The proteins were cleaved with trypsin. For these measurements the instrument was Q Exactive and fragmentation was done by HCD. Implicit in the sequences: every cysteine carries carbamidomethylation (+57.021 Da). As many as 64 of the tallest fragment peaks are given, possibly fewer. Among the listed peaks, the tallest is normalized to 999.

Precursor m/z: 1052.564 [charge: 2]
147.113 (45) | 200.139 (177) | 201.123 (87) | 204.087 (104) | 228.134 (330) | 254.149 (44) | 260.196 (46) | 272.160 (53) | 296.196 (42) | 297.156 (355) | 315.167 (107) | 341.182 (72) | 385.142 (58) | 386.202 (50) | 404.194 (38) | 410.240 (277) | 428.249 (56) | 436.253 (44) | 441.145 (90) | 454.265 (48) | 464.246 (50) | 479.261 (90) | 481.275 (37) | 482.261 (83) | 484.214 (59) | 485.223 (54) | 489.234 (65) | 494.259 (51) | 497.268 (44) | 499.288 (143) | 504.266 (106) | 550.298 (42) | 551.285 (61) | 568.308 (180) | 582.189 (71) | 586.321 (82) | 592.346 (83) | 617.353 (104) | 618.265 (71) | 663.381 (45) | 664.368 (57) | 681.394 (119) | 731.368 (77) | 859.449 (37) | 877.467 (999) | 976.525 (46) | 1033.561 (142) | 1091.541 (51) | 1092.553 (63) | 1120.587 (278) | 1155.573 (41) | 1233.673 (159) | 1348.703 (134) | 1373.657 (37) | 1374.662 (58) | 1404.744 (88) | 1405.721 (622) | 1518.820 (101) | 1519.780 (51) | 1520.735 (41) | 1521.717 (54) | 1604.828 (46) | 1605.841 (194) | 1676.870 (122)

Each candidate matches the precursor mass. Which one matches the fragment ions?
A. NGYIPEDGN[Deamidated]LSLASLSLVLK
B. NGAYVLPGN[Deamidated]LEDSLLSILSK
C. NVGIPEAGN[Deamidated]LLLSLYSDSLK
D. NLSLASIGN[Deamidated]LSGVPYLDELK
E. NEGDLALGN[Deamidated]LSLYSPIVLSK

D; NLSLASIGN[Deamidated]LSGVPYLDELK. Ion types: b and y; matched: 2 for A, 1 for B, 3 for C, 19 for D and 1 for E.

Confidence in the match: confident, 99%
Fragment assignments:
147.113: y1
260.196: y2
504.266: y4
617.353: y5
877.467: y7
976.525: y8
1033.561: y9
1120.587: y10
1233.673: y11
1348.703: y12
1405.721: y13
1518.820: y14
1605.841: y15
1676.870: y16
228.134: b2
315.167: b3
428.249: b4
499.288: b5
586.321: b6
859.449: y7-H2O
297.156: b3-H2O
410.240: b4-H2O
481.275: b5-H2O
482.261: b5-NH3
568.308: b6-H2O
681.394: b7-H2O
200.139: a2
201.123: int. LS
254.149: int. GVP
272.160: int. SLA
341.182: int. SGVP
489.234: int. PYLD